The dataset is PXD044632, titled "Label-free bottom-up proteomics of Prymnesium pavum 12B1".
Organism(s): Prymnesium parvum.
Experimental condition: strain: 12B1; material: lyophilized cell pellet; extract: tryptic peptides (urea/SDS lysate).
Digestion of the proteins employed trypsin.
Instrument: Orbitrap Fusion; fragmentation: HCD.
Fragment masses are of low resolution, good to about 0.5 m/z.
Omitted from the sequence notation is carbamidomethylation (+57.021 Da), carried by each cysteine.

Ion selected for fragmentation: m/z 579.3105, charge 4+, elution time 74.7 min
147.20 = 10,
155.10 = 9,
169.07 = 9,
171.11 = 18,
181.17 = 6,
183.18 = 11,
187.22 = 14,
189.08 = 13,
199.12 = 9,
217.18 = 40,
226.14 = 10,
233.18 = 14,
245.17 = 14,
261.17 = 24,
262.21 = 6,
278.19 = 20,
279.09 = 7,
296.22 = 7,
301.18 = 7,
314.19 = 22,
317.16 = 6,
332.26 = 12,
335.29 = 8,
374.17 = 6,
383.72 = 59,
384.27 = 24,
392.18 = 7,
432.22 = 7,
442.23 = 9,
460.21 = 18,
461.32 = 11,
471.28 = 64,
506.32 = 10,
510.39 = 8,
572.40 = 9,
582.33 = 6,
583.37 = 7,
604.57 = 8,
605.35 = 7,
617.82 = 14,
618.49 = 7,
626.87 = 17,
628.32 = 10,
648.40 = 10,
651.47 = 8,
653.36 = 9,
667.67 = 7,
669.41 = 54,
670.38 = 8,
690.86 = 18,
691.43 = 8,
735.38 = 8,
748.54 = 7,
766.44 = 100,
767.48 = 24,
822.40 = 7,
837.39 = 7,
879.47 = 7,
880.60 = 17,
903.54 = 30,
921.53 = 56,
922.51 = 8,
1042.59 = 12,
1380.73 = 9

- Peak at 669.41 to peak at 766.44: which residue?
  The observed gap, 97.03, agrees with the residue mass of proline (P), 97.05.

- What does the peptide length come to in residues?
  Number of residues: 23.

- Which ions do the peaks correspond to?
  147.20	y1
471.28	y5
572.40	y6
669.41	y7
335.29	y7^2
766.44	y8
383.72	y8^2
837.39	y9
648.40	b5
735.38	b6
822.40	b7
921.53	b8
583.37	b10^2
626.87	b11^2
442.23	b12^3
1380.73	b13
690.86	b13^2
651.47	y7-H2O
748.54	y8-H2O
903.54	b8-H2O
617.82	b11-H2O^2
653.36	b12-H2O^2
233.18	a2
261.17	y3 or b2
670.38	y7 isotope
767.48	y8 isotope

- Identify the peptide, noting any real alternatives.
  IFLHHSSVPFSAGPAPPTPIGGK
Estimated confidence: confident, 99%

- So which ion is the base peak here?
  Peak at m/z 766.44, assigned y8: the last 8 residues (PPTPIGGK), charge 1+.